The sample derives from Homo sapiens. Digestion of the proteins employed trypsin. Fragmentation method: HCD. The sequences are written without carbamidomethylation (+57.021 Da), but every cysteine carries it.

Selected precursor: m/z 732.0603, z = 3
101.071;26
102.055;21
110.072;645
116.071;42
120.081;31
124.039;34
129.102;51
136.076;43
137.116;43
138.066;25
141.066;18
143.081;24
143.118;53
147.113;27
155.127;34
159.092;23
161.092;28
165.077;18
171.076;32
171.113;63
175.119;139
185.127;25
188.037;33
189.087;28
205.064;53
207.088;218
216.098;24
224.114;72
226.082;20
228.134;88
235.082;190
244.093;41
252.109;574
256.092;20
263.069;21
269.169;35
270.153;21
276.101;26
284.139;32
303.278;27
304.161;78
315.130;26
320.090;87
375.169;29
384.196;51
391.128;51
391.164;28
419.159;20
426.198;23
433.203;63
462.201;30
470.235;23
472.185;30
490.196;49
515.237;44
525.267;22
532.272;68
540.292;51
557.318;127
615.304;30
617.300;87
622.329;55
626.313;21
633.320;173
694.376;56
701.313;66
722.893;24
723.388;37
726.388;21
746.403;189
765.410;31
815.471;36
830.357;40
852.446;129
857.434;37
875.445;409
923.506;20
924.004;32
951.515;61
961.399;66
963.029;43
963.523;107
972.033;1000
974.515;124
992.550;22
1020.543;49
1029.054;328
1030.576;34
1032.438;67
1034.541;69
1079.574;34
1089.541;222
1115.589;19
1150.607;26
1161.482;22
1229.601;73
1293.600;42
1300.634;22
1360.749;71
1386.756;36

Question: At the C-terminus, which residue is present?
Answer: R, that is, arginine.

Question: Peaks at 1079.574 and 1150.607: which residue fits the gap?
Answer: The distance between the peaks is 71.033, which fits the residue mass of alanine (A), 71.037.

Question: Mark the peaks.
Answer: 175.119 y1 +R; 557.318 y4 +PWV; 694.376 y5 +H; 765.410 y6 +A; 852.446 y7 +S; 951.515 y8 +V; 1079.574 y9 +Q; 540.292 y9²⁺; 1150.607 y10 +A; 1360.749 y12 +PL; 815.471 y14²⁺ +RL; 923.506 y16²⁺ +SE; 972.033 y17²⁺ +P; 1029.054 y18²⁺ +N; 252.109 b2 +HN; 1115.589 b10; 622.329 b11²⁺ +Q; 963.029 y17-H2O²⁺; 963.523 y17-NH3²⁺; 1020.543 y18-NH3²⁺; 235.082 b2-NH3; 224.114 a2; 726.388 prec-NH3³⁺; 185.127 internal LA; 284.139 internal PW; 470.235 internal PSER; 101.071 Imm-Q; 102.055 Imm-E; 110.072 Imm-H; 159.092 Imm-W; 924.004 y16²⁺ 13C

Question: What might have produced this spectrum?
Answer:
#1 HNPSERLPLAQVSAHPWVR, 99%
Probably mixed in: VAGM[+15.9949]DVELTVEER, charge 2, m/z 732.36; its peaks: 171.113 b2; 228.134 b3; 304.161 y2; 375.169 b4; 433.203 y3; 490.196 b5; 532.272 y4; 633.320 y5; 746.403 y6; 875.445 y7; 974.515 y8; 1089.541 y9; 1293.600 y11